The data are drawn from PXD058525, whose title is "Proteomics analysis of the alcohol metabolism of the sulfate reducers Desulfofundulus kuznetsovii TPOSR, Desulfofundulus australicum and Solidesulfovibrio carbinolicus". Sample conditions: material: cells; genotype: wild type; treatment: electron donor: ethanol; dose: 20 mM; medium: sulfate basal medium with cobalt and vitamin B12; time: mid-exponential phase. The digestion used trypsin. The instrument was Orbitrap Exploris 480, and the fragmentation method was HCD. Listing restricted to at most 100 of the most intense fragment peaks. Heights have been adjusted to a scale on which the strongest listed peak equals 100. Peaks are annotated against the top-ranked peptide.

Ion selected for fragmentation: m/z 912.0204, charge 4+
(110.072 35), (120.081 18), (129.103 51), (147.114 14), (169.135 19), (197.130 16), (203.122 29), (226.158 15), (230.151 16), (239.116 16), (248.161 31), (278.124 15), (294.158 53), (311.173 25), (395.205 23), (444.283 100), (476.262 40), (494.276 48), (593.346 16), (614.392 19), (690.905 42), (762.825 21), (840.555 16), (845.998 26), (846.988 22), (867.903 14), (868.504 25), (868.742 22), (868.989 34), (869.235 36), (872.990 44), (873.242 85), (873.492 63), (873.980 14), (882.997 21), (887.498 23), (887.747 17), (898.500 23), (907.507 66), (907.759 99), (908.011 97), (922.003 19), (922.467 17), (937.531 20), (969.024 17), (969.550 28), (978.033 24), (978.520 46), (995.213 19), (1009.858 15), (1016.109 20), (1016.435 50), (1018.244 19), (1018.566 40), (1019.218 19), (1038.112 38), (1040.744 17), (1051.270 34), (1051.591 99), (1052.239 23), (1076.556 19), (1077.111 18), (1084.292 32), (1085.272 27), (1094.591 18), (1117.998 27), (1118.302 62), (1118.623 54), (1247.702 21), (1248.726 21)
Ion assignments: 444.283 y4, 907.759 prec-17(4+), 908.011 prec-17(4+) iso1, 873.242 y33(4+) iso1, 907.507 prec-18(4+), 873.492 y33(4+) iso2, 294.158 b3, 129.103 a2, 494.276 b5, 872.990 y33(4+), 690.905 y13(2+), 476.262 b5-18, 1038.112 y20(2+), 110.072 H immonium, 1051.270 y30(3+), 1084.292 y31(3+), 248.161 y2, 845.998 y16(2+), 311.173 internal-PVN, 978.033 b19(2+), 395.205 b4, 1247.702 y24(2+), 614.392 y6, 1018.244 y29(3+), 969.024 b19-18(2+), 840.555 y8, 230.151 y2-18, 593.346 b6, 147.114 y1
Candidate peptides:
1) VGHTVVANMLEAGYKGTLIPVNPKADEILGLPVTK 90%
Monoisotopic mass: 3644.0011 Da | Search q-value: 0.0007 | Protein: Acyl-CoA synthetase (C3Y92_09500, A0A4P6HLJ4) | Precursor neutral mass: 3644.052 Da